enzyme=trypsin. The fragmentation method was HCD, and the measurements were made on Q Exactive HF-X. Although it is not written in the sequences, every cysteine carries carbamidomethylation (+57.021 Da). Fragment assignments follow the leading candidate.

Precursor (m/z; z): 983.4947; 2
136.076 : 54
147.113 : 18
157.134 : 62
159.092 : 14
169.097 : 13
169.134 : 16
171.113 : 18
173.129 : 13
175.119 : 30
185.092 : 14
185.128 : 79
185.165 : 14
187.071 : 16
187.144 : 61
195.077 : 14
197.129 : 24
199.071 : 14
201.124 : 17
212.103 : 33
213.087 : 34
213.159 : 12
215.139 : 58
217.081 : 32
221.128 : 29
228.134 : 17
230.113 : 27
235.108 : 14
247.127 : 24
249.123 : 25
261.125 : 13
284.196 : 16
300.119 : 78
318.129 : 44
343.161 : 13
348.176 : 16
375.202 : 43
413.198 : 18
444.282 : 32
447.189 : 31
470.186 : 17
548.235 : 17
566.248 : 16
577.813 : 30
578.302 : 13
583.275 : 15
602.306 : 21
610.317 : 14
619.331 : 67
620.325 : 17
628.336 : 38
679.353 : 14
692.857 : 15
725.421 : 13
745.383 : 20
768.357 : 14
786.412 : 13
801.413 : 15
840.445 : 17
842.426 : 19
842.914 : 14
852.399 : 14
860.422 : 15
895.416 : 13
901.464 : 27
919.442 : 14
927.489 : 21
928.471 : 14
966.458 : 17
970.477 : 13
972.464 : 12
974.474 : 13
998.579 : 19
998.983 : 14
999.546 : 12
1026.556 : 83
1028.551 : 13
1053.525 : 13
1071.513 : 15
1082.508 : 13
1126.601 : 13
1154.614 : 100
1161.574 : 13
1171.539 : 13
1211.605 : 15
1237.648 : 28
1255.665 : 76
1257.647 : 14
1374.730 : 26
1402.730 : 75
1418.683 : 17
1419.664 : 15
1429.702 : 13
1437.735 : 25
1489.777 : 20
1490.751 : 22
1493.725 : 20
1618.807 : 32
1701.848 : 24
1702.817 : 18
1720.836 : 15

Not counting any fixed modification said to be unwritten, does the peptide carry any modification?
No modification to report.

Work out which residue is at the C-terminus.
That is aspartate (D).

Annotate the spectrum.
{"1154.61": "b11", "1026.56": "b10", "185.13": "b2", "300.12": "int(SET-H2O)", "1255.67": "b12", "1402.73": "b13", "619.33": "b12-H2O^2+", "157.13": "a2", "318.13": "int(SET)", "628.34": "b12^2+", "1618.81": "b15", "577.81": "b11^2+", "1237.65": "b12-H2O", "1374.73": "a13", "247.13": "y2", "1701.85": "b16-H2O", "927.49": "b9", "1493.73": "y13-NH3", "745.38": "b14^2+", "1489.78": "b14", "1702.82": "b16-NH3", "840.45": "b8", "284.20": "b3", "348.18": "y3", "860.42": "b16^2+", "692.86": "b13-H2O^2+", "974.47": "parent-H2O^2+", "725.42": "b7"}

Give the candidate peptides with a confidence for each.
AIVDGLRDSVQTFSETID, 99%

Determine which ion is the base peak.
m/z 1154.614 is assigned as b11, that is, the first 11 residues (AIVDGLRDSVQ), charge 1+.